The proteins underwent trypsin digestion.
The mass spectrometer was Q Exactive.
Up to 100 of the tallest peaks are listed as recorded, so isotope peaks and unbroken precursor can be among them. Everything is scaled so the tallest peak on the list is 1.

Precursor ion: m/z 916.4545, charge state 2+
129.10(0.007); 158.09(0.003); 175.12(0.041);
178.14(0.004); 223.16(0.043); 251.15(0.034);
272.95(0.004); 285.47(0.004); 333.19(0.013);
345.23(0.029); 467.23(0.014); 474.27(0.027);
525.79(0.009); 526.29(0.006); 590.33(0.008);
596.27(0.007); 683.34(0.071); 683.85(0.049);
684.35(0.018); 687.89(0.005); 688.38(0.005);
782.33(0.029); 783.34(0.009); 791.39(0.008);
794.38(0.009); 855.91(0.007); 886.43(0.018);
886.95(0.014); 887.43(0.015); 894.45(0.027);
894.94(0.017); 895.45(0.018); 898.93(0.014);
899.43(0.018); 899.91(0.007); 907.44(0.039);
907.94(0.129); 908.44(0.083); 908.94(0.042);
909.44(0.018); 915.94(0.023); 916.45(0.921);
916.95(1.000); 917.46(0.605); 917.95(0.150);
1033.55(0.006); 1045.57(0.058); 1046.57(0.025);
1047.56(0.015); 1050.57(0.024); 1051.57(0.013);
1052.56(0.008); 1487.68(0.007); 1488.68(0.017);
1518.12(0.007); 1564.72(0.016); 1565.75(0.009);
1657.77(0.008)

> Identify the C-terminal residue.
Arginine, R.

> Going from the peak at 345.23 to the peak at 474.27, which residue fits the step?
gap=129.04; residue=glutamate (E); residue mass=129.04

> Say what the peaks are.
175.12 y1 +R; 345.23 y3 +VA; 474.27 y4 +E; 1050.57 y8; 525.79 y8^2; 683.34 y11^2 +EAD; 791.39 y13^2 +TD; 251.15 b2 +HI; 467.23 b4 +TD; 596.27 b5 +E; 782.33 b7 +AD; 1487.68 b12; 1657.77 b14 +VA; 158.09 y1-NH3; 1033.55 y8-NH3; 1564.72 y13-NH3; 223.16 a2; 907.44 precursor-H2O^2; 907.94 precursor-NH3^2; 916.45 precursor^2; 526.29 y8^2 iso1; 683.85 y11^2 iso1; 684.35 y11^2 iso2; 783.34 b7 iso1; 908.44 precursor-NH3^2 iso1; 908.94 precursor-NH3^2 iso2; 909.44 precursor-NH3^2 iso3; 916.95 precursor^2 iso1; 917.46 precursor^2 iso2; 917.95 precursor^2 iso3; 1051.57 y8 iso1; 1052.56 y8 iso2

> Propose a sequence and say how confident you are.
1. HITDEADRKYEEVAR - very strong, 99%

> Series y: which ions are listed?
y1, y3, y4, y8, y11 and y13.

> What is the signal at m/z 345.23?
The identity of the m/z 345.23 peak is y3: the last 3 residues (VAR), charge 1+.

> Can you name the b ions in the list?
b2, b4, b5, b7, b12 and b14.